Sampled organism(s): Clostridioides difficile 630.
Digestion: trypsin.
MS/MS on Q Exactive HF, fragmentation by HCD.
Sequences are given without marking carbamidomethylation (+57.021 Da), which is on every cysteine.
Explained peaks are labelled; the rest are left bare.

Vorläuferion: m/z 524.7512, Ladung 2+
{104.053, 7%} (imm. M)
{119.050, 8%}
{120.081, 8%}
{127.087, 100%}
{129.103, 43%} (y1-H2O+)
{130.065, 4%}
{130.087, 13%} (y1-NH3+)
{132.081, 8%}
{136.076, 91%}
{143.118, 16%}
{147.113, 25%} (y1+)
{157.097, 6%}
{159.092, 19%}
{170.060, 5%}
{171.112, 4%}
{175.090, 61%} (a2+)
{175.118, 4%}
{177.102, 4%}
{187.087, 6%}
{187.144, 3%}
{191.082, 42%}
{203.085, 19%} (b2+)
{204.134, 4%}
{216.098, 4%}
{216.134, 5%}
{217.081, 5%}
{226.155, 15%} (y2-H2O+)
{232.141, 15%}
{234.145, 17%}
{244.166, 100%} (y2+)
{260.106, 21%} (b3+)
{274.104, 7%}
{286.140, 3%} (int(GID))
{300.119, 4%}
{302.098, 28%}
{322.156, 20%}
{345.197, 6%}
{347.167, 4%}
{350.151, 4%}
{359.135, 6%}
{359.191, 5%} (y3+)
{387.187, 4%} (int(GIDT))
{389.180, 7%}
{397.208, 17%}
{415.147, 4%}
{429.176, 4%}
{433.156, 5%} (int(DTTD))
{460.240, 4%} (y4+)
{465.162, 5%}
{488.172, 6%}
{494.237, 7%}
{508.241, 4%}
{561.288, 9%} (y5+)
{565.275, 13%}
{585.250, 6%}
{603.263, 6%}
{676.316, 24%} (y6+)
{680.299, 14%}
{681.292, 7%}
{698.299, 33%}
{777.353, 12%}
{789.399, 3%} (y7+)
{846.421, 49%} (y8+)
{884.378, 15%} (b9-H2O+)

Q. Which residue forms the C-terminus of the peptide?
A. K, that is, lysine.

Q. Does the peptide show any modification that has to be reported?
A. Modifications to report: none.

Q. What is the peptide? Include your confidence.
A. AMGIDTTDPK (prob. 0.99)

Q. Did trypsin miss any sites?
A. Missed sites: 0.